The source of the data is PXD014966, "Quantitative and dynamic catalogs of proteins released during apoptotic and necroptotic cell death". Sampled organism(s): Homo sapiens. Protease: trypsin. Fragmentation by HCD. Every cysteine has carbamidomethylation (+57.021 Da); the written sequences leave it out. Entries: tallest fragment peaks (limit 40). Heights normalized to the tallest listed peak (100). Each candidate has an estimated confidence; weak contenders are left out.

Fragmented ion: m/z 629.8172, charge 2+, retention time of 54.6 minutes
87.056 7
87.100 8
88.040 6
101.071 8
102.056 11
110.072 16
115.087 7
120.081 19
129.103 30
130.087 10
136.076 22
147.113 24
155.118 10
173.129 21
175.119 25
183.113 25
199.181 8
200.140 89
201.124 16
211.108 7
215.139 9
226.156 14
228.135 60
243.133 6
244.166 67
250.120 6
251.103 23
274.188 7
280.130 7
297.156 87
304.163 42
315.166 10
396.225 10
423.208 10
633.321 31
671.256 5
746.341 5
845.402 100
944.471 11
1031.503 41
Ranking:
* NLSVPDTIDER (0.99)
Molecular formula: C52H87N15O21 | Matched intensity: 67% | Cleavages seen: 6 of 10 | Measured neutral mass: 1257.620 Da | Termini: one end was not made by the enzyme | Residues the ladder does not order: N1-L2, P5-D6, T7-D9
Peak assignments: 175.119 (y1), 304.163 (y2), 633.321 (y5), 845.402 (y7), 423.208 (y7++), 944.471 (y8), 1031.503 (y9), 228.135 (b2), 315.166 (b3), 211.108 (b2-NH3), 297.156 (b3-H2O), 396.225 (b4-H2O), 87.056 (a1), 200.140 (a2), 173.129 (int LS-CO), 183.113 (int LS-H2O), 201.124 (int LS), 215.139 (int TI), 88.040 (immonium D), 102.056 (immonium E)